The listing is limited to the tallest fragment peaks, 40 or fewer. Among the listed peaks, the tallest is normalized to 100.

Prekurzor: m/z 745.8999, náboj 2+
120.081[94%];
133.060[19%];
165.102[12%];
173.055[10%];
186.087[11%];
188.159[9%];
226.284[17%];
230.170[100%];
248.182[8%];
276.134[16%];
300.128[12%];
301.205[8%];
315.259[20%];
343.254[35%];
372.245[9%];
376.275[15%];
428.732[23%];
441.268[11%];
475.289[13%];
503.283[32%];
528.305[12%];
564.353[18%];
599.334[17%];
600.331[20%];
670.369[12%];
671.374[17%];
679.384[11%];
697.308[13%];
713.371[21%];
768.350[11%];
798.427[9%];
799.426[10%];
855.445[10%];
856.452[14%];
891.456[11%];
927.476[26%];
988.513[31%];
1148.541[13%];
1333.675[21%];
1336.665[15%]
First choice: (tmt)-LC(cam)PPDDSTK(tmt)
Probability correct: 0.99
PTMs: a TMT 6/10/11-plex tag on the N-terminus, carbamidomethylation on C2 and a TMT 6/10/11-plex tag on K9; Elemental formula: C58[13C]8H109N13[15N]2O21S; Theoretical neutral mass: 1489.7852 Da; Intensity explained: 41%; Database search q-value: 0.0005; From protein: Regulator of nonsense transcripts 3B (UPF3B, Q9BZI7); Position in protein: 452-460; Species: Homo sapiens; Neutral mass: 1489.785 Da; Order not shown by the fragments: P4-D5, S7-T8
Identified fragments: tag ion 230.170; a1 315.259; b1 343.254; y1 376.275; a2 475.289; b2 503.283; y3 564.353; b3 600.331; y4 679.384; y6 891.456; y7 988.513; y8 1148.541

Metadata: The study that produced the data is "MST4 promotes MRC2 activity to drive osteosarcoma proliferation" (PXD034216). Species of origin: Homo sapiens. Protein digestion was performed with trypsin. Run on Orbitrap Fusion, fragmented with HCD.